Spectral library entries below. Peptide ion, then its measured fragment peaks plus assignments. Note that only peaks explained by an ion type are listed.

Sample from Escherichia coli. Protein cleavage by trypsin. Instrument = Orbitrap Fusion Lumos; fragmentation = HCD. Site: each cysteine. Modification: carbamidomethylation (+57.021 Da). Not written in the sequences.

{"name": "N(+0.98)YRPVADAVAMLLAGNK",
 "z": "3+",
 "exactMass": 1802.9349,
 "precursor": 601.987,
 "ions": [[258.109, 16, "internal-ADA"], [318.178, 17, "y3"], [389.216, 27, "y4"], [409.198, 28, "b7++"], [444.716, 29, "b8++"], [494.250, 39, "b9++"], [502.300, 32, "y5"], [529.769, 22, "b10++"], [595.291, 23, "b11++"], [615.384, 70, "y6"], [651.831, 23, "b12++"], [746.426, 36, "y7"], [817.389, 100, "b7"], [817.463, 65, "y8"], [888.424, 68, "b8"], [987.494, 27, "b9"], [1058.531, 23, "b10"], [1189.573, 18, "b11"]]}
Certainty: 90%

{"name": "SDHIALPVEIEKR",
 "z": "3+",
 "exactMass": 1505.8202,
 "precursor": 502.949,
 "ions": [[175.120, 14, "y1"], [273.175, 10, "y4++"], [303.215, 27, "y2"], [322.116, 11, "b3-H2O"], [328.691, 15, "y5-H2O++"], [337.697, 9, "y5++"], [340.127, 34, "b3"], [367.697, 50, "b7++"], [432.258, 27, "y3"], [435.596, 55, "y11+++"], [435.758, 65, "y7++"], [453.211, 20, "b4"], [492.300, 9, "y8++"], [496.946, 39, "precursor-H2O+++"], [524.248, 39, "b5"], [527.818, 26, "y9++"], [545.343, 47, "y4"], [584.361, 17, "y10++"], [637.333, 89, "b6"], [656.375, 14, "y5-H2O"], [674.385, 100, "y5"], [773.454, 30, "y6"], [833.454, 11, "b8"], [870.507, 28, "y7"], [962.497, 13, "b9"]]}
Certainty: 99%